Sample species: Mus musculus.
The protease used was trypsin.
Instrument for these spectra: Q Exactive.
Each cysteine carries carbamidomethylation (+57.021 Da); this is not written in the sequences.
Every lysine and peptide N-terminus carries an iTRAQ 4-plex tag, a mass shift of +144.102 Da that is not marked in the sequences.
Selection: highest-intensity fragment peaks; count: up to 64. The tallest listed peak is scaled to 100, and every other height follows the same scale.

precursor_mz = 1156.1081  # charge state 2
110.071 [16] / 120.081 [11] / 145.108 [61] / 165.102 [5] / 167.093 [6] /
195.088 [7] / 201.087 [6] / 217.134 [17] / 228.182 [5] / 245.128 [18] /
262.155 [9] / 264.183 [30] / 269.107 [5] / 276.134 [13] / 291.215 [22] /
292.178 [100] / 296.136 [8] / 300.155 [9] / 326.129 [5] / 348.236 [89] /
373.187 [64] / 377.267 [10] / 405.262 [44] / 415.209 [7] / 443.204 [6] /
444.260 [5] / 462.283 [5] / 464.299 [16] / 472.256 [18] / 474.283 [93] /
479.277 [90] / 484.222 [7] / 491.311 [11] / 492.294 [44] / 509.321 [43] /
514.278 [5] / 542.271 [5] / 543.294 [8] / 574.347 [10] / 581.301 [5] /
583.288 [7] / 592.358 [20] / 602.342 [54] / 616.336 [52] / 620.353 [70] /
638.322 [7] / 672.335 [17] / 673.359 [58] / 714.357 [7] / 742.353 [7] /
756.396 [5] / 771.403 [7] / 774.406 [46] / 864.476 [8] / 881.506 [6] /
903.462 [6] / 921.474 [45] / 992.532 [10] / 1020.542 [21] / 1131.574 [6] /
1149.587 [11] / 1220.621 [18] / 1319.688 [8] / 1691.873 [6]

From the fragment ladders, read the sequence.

Charge 2+ and m/z 1156.1081 put the neutral mass of the precursor at 2310.202 Da.

Take water plus a proton (19.018) as the start and read the y series from the C-terminus:
y1 291.215: +272.197 = K(+144.10)
y2 348.236: +57.021 = G
y3 479.277: +131.041 = M
y4 616.336: +137.059 = H
y5 673.359: +57.023 = G
y6 774.406: +101.047 = T
y7 921.474: +147.068 = F
y8 1020.542: +99.068 = V
y9 1149.587: +129.045 = E
y10 1220.621: +71.034 = A
y11 1319.688: +99.067 = V
y(n) 1691.873: +372.185 = residues not identified by this step
Final y -> MH+: 619.34 = residues not identified by this step

We read the b series from the N-terminus, starting from a proton (1.007):
b1 292.178: +291.171 = F with the terminal +144.10
b2 405.262: +113.084 = L/I
b3 492.294: +87.032 = S
b4 620.353: +128.059 = Q
b6 864.476: +244.123 = a gap, perhaps F + P, or L/I + M
b7 992.532: +128.056 = Q

These steps get as far as FLSQ[244.123]QVAEVFTGHMGK, leaving the gaps open. Mass does not tell L from I, so L stands for either.

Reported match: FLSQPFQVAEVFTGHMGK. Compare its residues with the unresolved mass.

- PF: calculated 244.121, observed 244.123
Peptide mass: 2310.207 Da (calculated).

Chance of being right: 99%
Ions assigned:
110.071 → imm. H
120.081 → imm. F
145.108 → whole tag
167.093 → int(GH-CO)
195.088 → int(GH)
201.087 → int(AE)
217.134 → int(PF-CO)
245.128 → int(PF)
264.183 → a1
269.107 → int(HM)
276.134 → int(FQ)
291.215 → y1
292.178 → b1
296.136 → int(TGH)
300.155 → int(VAE)
326.129 → int(GHM)
348.236 → y2
373.187 → int(QPF)
377.267 → a2
405.262 → b2
443.204 → int(FTGH)
464.299 → a3
472.256 → int(PFQV)
474.283 → b3-H2O
479.277 → y3
492.294 → b3
543.294 → int(PFQVA)
592.358 → a4
602.342 → b4-H2O
616.336 → y4
620.353 → b4
672.335 → int(PFQVAE)
673.359 → y5
756.396 → y6-H2O
774.406 → y6
864.476 → b6
903.462 → y7-H2O
921.474 → y7
992.532 → b7
1020.542 → y8
1131.574 → y9-H2O
1149.587 → y9
1220.621 → y10
1319.688 → y11
1691.873 → y14